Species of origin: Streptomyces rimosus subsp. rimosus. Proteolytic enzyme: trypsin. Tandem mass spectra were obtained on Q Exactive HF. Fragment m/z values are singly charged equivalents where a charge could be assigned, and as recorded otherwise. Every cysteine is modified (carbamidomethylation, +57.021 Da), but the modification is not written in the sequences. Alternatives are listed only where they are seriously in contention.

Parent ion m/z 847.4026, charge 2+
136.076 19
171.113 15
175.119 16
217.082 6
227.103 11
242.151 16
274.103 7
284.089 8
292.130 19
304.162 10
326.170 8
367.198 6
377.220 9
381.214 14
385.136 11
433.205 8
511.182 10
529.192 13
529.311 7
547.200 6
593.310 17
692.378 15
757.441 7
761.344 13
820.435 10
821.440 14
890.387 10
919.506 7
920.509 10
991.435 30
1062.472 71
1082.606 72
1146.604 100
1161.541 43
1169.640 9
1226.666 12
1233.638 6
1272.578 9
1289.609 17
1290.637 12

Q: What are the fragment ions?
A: 136.076 (Imm-Y); 171.113 (b2); 175.119 (y1); 242.151 (b3); 292.130 (internal-GAY); 304.162 (y2); 433.205 (y3); 761.344 (y6); 890.387 (y7); 991.435 (y8); 1062.472 (y9); 1161.541 (y10); 1272.578 (y11-NH3); 1289.609 (y11)

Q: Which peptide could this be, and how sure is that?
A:
1. IGAYQVATEVNDEER	0.99

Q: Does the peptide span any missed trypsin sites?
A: The peptide contains none.

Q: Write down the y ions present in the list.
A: y1, y2, y3, y6, y7, y8, y9, y10 and y11.

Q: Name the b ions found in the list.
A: b2 and b3.

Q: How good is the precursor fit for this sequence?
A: Using the theoretical m/z of 847.4050, one obtains an error of -2.9 ppm.